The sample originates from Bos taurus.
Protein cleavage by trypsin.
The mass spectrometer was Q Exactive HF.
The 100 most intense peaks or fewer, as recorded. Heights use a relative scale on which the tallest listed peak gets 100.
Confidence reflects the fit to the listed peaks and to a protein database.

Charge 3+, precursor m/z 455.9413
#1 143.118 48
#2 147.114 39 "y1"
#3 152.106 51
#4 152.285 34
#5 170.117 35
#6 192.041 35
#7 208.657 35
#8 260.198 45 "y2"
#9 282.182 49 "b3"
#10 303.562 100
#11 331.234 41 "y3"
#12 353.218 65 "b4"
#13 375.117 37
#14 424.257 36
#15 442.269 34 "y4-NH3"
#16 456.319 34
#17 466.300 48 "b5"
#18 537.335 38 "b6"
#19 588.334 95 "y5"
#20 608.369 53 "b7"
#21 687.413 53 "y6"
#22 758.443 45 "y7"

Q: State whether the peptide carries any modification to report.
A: No modifications to list.

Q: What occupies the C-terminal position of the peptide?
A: Lysine, written K.

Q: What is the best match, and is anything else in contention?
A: APLAIAAAVEQALK - 0.99

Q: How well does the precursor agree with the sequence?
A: The calculated m/z is 455.9415, so the error is -0.5 ppm.

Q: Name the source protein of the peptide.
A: Peroxisomal 2,4-dienoyl-CoA reductase [(3E)-enoyl-CoA-producing] (DECR2, Q3ZBW6), residues 89 to 102.